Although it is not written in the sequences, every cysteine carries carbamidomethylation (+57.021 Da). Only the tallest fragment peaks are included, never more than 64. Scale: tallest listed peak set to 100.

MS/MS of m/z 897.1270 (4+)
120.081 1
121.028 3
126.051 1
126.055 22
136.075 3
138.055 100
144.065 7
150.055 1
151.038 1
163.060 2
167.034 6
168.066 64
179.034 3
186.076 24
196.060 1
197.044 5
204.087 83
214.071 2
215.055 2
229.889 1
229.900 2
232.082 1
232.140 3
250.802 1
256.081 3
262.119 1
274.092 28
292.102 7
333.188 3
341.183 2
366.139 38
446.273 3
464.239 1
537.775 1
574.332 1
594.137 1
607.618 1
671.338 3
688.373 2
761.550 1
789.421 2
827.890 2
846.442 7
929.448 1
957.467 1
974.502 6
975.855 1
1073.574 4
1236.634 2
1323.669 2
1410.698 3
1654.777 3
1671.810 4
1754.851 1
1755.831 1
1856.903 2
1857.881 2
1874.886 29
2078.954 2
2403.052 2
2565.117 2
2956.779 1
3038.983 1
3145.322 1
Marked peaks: imm. F at 120.081 | imm. Y at 136.075 | HexNAc fragment at 138.055 | HexNAc fragment at 144.065 | HexNAc-2H2O at 168.066 | HexNAc-H2O at 186.076 | HexNAc at 204.087 | y2 at 232.140 | b2 at 262.119 | NeuAc-H2O at 274.092 | NeuAc at 292.102 | y3 at 333.188 | HexHexNAc at 366.139 | y4 at 446.273 | y5 at 574.332 | y6 at 688.373 | y7 at 789.421 | y8 at 846.442 | y9-NH3 at 957.467 | y9 at 974.502 | y10 at 1073.574 | y11 at 1236.634 | y12 at 1323.669 | y13 at 1410.698 | Y0 at 1671.810 | Y1 at 1874.886
Shortlist:
1. FN[Glycan:HexNAc4Hex5NeuAc1]SSYVQGTNQITGR: 0.90

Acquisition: Digestion: trypsin. Mass spectrometer used: Q Exactive.